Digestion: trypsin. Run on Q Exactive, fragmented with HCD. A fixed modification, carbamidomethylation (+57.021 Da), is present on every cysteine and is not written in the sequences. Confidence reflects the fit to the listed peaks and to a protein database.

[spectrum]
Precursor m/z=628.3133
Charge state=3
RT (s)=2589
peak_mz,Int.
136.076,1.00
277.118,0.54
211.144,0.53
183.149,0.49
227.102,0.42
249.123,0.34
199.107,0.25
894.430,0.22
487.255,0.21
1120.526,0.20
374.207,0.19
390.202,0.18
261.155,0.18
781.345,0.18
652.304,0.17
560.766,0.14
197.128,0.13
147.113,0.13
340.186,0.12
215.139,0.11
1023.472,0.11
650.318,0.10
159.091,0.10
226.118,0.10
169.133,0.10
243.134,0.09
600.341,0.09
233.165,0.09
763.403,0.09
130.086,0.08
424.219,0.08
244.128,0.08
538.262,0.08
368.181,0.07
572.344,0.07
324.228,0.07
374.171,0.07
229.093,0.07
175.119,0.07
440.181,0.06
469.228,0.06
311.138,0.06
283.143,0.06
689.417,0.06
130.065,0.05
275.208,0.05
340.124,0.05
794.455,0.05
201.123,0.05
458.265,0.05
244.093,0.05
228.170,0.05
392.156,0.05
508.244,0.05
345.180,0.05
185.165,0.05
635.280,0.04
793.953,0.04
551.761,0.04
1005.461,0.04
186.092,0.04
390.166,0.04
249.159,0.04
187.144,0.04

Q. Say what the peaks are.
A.
136.08: immonium Y
277.12: b2
211.14: int LP
183.15: int LP-CO
227.10: int PE
249.12: a2
199.11: int PE-CO
894.43: y7
487.26: b4
1120.53: y9
374.21: int PIY
390.20: b3
261.16: y2
781.35: y6
652.30: y5
560.77: y9 2+
147.11: y1
340.19: int ELP
215.14: int EL-CO
1023.47: y8
243.13: int EL
600.34: b5
763.40: b6
130.09: y1-NH3
424.22: y3
244.13: y2-NH3
538.26: y4
572.34: a5
324.23: int LPI
229.09: int NN
469.23: int PELE
244.09: int EN
392.16: int NNY
635.28: y5-NH3
551.76: y9-H2O 2+
1005.46: y8-H2O
390.17: int YPE

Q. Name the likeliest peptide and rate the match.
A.
1. FELPIYPELENNYNK (99%)